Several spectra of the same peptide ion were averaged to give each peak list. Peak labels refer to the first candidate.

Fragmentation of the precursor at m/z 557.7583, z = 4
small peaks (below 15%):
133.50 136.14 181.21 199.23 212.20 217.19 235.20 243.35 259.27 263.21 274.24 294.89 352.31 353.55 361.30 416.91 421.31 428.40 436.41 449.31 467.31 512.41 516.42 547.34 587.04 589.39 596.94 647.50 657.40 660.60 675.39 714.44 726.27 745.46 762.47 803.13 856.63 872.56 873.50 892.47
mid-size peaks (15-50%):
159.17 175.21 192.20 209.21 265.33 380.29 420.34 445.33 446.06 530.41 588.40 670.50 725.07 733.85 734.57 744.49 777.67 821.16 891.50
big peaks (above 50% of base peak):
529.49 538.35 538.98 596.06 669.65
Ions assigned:
Imm-W: 159.17
y1: 175.21
a2: 181.21
b2: 209.21
b6(2+): 259.27
y4(2+): 265.33
b7(2+): 294.89
y7(2+): 416.91
b5: 420.34
b5 M+1: 421.31
y3: 428.40
y8(2+): 445.33
y4-NH3: 512.41
y4: 529.49
y4 M+1: 530.41
y9(2+): 538.35
y10-H2O(2+): 587.04
b7: 588.40
b7 M+1: 589.39
y10(2+): 596.06
b8-H2O: 657.40
y11-H2O(2+): 660.60
y11(2+): 669.65
b8: 675.39
y6-NH3: 714.44
y12-H2O(2+): 725.07
y12(2+): 733.85
b9-H2O: 744.49
b9-H2O M+1: 745.46
b9: 762.47
y13(2+): 777.67
y14(2+): 821.16
y15(2+): 856.63
y8-NH3: 872.56
b10-H2O: 873.50
b10: 891.50
b10 M+1: 892.47
Proposed sequence: AHPGGPASSEFDWGTSDTPRR (0.99)
Molecular formula: C95H138N30O33
Calculated monoisotopic mass: 2227.0043 Da
Stretches of unproven order: A1-H2, P3-G5, T15-D17, P19-R20

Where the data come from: Sample organism: Zea mays. Peptides were fragmented with HCD. Fragment tolerance: 0.5 m/z.